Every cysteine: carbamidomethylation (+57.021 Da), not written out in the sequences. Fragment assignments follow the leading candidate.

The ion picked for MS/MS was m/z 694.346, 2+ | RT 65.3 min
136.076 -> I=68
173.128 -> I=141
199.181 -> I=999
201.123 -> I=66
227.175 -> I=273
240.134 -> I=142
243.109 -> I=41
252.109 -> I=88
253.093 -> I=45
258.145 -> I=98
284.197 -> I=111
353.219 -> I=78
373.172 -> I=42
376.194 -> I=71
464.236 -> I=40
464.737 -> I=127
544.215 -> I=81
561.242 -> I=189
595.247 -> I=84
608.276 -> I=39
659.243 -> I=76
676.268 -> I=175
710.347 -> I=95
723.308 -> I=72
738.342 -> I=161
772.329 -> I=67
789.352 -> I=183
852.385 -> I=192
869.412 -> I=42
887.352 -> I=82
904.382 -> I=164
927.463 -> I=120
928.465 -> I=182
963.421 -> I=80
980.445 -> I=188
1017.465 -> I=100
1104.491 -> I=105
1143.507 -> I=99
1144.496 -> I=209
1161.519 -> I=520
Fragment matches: 561.242 y4; 676.268 y5; 789.352 y6; 904.382 y7; 1017.465 y8; 1104.491 y9; 1161.519 y10; 227.175 b2; 284.197 b3; 544.215 y4-NH3; 659.243 y5-NH3; 772.329 y6-NH3; 887.352 y7-NH3; 1143.507 y10-H2O; 1144.496 y10-NH3; 353.219 b4-H2O; 199.181 a2; 173.128 internal-SL-CO; 201.123 internal-SL; 240.134 internal-LGS-H2O; 243.109 internal-NQ; 252.109 internal-HN; 253.093 internal-DH; 258.145 internal-LGS; 373.172 internal-GSLD; 136.076 Y immonium
First choice: LLGSLDIDHNQY - high
Monoisotopic mass: 1386.6779 Da | Backbone bonds with an ion: 7 of 11 | Observed mass: 1386.677 Da | Peptide ends: one end was not made by the enzyme

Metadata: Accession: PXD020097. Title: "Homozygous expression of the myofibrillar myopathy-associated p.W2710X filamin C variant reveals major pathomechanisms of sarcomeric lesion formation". Sampled organism(s): Mus musculus. Conditions of this sample: material: soleus muscle fiber sarcoplasm, laser-microdissected; extract: tryptic digest. Digestion: trypsin. The instrument used was Q Exactive.